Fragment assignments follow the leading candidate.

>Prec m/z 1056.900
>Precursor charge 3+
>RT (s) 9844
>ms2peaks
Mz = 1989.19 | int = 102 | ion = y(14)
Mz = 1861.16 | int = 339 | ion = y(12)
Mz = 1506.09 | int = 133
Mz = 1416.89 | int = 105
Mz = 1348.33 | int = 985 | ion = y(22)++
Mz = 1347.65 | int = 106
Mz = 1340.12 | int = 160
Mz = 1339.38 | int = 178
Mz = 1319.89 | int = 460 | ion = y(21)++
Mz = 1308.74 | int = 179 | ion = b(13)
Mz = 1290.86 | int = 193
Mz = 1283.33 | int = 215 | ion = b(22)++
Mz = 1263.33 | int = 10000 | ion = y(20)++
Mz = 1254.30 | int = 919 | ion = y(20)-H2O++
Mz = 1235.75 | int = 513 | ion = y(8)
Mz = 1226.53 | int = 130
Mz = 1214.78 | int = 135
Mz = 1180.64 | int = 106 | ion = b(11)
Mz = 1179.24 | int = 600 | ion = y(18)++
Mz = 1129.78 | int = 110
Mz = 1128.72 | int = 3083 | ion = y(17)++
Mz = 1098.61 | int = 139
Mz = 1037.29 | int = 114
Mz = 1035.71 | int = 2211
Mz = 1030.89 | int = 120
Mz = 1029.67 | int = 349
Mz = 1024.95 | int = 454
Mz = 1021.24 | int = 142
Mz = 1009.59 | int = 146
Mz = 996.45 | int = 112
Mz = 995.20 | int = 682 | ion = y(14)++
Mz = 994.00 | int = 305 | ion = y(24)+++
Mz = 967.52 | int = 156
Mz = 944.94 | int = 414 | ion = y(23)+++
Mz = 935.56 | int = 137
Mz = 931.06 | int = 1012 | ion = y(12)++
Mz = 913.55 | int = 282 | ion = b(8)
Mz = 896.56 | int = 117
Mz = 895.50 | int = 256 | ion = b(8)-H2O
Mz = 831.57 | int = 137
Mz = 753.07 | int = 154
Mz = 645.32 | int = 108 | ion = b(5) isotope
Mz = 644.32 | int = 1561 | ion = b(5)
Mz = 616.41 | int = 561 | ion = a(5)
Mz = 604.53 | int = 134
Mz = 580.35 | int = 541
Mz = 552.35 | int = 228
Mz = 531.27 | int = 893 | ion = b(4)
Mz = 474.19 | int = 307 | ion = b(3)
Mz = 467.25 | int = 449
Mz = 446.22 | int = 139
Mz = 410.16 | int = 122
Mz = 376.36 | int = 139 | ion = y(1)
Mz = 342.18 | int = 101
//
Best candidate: [Acetyl]-M[Oxidation]FHGIPATPGIGAPGNK[TMT6plex]PELYEEVK[TMT6plex] [0.99]
Calculated monoisotopic mass: 3167.6731 Da
Explained intensity: 76%
Bonds covered: 12 of 24
Organism: Homo sapiens
Order not fixed by the main ion series: P6-A7, P9-I11, G12-A13, P14-K17, P18-E22, E23-V24

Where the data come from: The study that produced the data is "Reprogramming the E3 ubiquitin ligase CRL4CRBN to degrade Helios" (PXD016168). Derived from Homo sapiens. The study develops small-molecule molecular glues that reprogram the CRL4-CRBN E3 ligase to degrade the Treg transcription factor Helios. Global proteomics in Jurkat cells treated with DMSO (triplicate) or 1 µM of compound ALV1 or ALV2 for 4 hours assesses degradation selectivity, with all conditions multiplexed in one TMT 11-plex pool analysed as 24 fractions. Sample conditions: run type: fraction series; strain: Jurkat; material: cells; health: T-cell acute lymphoblastic leukemia cell line; time: 4 hours; tmt channels: vehicle (DMSO) x3, ALV1 1 µM, ALV2 1 µM; fraction: 20. Proteolysis: trypsin. Instrument: Orbitrap Fusion Lumos (fragmentation by CID). MS2 resolution: low (0.5 m/z tolerance).